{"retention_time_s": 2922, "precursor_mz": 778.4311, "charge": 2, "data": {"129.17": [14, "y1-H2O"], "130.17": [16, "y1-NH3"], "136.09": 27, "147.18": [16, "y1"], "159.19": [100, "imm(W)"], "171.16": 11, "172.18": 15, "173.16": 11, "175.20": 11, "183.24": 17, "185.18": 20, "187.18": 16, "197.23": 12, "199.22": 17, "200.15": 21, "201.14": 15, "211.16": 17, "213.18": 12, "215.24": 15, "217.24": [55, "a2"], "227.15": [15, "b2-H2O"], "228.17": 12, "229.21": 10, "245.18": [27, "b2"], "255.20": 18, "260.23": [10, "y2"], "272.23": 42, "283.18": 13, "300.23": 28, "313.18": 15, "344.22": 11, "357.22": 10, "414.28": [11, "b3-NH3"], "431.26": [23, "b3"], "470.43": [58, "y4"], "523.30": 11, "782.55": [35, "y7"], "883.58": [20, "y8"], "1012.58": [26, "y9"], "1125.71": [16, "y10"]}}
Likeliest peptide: MIWLETPTNPLLK - 0.99
PTMs: none | Calculated mass: 1554.8480 Da | Mass error: -0.2 ppm | Explained intensity: 52% | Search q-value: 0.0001 | Protein: cystathionine gamma-lyase (412460, A0A7M7LNL1) | Organism: Apis mellifera

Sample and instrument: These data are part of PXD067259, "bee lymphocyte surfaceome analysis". The sample comes from Apis mellifera. Experimental condition: material: hemocytes; extract: cell-surface tryptic shaving peptides. The protease used was trypsin. The mass spectrometer used was Orbitrap Exploris 240, with HCD as the fragmentation method. Fragments were measured at unit resolution, so match them within 0.5 m/z.